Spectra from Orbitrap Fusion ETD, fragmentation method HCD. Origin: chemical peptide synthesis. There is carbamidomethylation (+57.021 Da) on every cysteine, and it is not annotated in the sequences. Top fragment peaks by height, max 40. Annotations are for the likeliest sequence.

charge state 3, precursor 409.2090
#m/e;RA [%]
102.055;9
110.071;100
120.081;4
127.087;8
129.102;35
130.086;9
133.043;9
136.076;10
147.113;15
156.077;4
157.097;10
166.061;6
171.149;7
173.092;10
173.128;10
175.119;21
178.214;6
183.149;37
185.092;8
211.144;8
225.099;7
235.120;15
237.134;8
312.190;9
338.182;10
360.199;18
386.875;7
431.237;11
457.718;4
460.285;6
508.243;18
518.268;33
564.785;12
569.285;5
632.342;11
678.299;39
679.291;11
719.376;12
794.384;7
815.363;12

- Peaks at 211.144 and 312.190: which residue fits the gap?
  A difference of 101.046 is observed; it matches threonine (T), residue mass 101.048.

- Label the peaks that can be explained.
  175.119 y1
360.199 y4
431.237 y5
518.268 y6
678.299 y7
815.363 y8
457.718 y9^2+
508.243 y10^2+
564.785 y11^2+
211.144 b2
312.190 b3
183.149 a2
237.134 internal VH
338.182 internal TVH
110.071 immonium H
133.043 immonium C(cam)
679.291 y7 isotope

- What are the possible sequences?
  1. PITVHCSAGAGR: confident, 99%

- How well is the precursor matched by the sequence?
  The m/z calculates to 409.2084, so the error is +1.5 ppm.

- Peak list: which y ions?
  y1, y4, y5, y6, y7, y8, y9, y10 and y11.

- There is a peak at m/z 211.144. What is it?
  Peak at m/z 211.144, assigned b2: the first 2 residues (PI), charge 1+.

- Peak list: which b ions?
  b2 and b3.